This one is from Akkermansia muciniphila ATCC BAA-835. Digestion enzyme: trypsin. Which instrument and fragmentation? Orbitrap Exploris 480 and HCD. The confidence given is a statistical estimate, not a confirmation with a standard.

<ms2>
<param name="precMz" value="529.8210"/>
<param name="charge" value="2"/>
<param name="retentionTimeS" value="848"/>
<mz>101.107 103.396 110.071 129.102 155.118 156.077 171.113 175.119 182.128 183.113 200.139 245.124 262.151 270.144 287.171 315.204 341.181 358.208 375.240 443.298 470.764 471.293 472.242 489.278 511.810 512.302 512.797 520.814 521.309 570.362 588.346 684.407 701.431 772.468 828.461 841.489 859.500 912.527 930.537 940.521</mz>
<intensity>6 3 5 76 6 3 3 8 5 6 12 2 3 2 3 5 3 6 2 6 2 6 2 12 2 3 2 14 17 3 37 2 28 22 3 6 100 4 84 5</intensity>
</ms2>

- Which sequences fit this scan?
  KASAIVNLSR
Confidence: 99%
Close rivals: nothing close

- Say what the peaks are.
  y8 (859.50), y9 (930.54), y5 (588.35), y6 (701.43), y7 (772.47), precursor-NH3^2 (521.31), precursor-H2O^2 (520.81), y4 (489.28), b2 (200.14), y1 (175.12), a1 (101.11), b5 (471.29), b4 (358.21), y8-H2O (841.49), a5 (443.30), b2-NH3 (183.11), b2-H2O (182.13), y9-H2O (912.53), b3 (287.17), y2 (262.15), b6 (570.36), b4-NH3 (341.18), b7 (684.41), b3-NH3 (270.14), y2-NH3 (245.12)

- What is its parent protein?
  Endonuclease III (nth, B2UP17), residues 86 to 95.

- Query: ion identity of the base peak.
  m/z 859.500 corresponds to y8, i.e. the last 8 residues (SAIVNLSR), charge 1+.

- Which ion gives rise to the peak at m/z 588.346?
  m/z 588.346, ion y5, the last 5 residues (VNLSR), charge 1+.